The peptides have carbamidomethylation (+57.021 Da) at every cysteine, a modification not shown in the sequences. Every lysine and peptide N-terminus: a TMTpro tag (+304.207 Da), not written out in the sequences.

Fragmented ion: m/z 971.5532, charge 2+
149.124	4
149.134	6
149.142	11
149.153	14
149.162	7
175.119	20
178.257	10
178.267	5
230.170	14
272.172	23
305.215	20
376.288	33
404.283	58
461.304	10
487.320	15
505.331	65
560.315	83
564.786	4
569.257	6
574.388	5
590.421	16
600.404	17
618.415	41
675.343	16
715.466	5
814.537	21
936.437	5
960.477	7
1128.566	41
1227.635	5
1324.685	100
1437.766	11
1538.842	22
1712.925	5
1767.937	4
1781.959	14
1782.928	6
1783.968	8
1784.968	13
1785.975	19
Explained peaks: [(175.119, "y1"), (305.215, "cleaved tag"), (376.288, "a1"), (404.283, "b1"), (487.320, "b2-H2O"), (505.331, "b2"), (560.315, "y5"), (564.786, "y11++"), (569.257, "PAGVED internal"), (590.421, "a3"), (600.404, "b3-H2O"), (618.415, "b3"), (675.343, "y6"), (715.466, "b4"), (814.537, "b5"), (960.477, "y9"), (1128.566, "y11"), (1227.635, "y12"), (1324.685, "y13"), (1437.766, "y14")]
Peptide call: VTIPVPAGVEDGQTVR
ID confidence: very high, 99%
Chemical formula: C79[13C]7H145N21[15N]2O27; Monoisotopic mass: 1941.0856 Da; Precursor error: +3.2 ppm; Intensity explained: 74%; Bond coverage: 9 of 15; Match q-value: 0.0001; Protein match: DnaJ homolog subfamily A member 3, mitochondrial (Dnaja3, Q99M87); Residues: 304-319; Observed mass: 1941.092 Da; Residues the ladder does not order: P6-A7, G8-E10, G12-V15

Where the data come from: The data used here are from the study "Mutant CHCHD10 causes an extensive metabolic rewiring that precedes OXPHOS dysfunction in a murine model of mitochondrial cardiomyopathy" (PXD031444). Species of origin: Mus musculus. Sample conditions: material: heart. The digestion used trypsin. The peptide ions were fragmented by HCD; the mass spectrometer was Orbitrap Fusion Lumos.